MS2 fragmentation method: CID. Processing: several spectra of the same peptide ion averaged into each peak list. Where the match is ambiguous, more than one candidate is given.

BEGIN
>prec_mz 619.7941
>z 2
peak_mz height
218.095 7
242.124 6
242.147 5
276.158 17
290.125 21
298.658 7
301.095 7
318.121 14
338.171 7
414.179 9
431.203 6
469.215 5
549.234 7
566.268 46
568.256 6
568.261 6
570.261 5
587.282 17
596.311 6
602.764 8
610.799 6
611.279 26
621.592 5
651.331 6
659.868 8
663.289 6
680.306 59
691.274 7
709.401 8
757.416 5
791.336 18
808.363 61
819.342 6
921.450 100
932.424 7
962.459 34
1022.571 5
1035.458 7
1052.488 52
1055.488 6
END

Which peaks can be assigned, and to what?
y2 = 338.171; y3 = 469.215; y4 = 566.268; y5 = 680.306; y6 = 808.363; y7 = 921.450; y8 = 1052.488; b2 = 318.121; b3 = 431.203; y4-NH3 = 549.234; y5-NH3 = 663.289; y6-NH3 = 791.336; y8-NH3 = 1035.458; a2 = 290.125; prec-NH3^2+ = 611.279; internal LQ = 242.147

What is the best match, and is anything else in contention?
- WMLQNPMYR	99%